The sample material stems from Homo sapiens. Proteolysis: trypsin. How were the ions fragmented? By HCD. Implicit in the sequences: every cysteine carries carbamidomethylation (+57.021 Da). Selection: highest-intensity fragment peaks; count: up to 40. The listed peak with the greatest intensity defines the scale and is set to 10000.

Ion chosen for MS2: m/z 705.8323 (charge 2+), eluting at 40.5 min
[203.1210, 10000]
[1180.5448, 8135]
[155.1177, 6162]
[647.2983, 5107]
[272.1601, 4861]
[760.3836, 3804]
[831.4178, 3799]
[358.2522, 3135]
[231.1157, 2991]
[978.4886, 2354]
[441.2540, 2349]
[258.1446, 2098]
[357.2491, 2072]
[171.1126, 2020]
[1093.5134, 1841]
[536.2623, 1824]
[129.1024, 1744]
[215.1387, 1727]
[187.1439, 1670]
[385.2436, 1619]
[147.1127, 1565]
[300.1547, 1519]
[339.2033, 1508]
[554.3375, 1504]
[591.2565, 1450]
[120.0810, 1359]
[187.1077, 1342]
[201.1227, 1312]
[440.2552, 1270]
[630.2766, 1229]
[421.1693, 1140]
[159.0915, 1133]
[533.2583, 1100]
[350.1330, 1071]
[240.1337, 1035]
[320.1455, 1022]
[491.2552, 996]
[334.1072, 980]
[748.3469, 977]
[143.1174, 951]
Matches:
1) VMSDFAINQEQ[Deamidated]K, uncertain
2) VMSDFAINQ[Deamidated]EQK, outside chance
The site of the modification is ambiguous.
From protein: Small ribosomal subunit protein mS39 (PTCD3, Q96EY7)
Residues: 649-660
Organism: Homo sapiens
Measured neutral mass: 1409.650 Da
Marked peaks (first sequence): 120.08 is imm F, 129.10 is y1-H2O, 147.11 is y1, 203.12 is a2, 231.12 is b2, 258.14 is y2-H2O, 334.11 is internal MSD, 350.13 is internal SDF, 421.17 is internal SDFA, 533.26 is y4, 630.28 is y5-NH3, 647.30 is y5, 760.38 is y6, 831.42 is y7, 978.49 is y8, 1093.51 is y9, 1180.54 is y10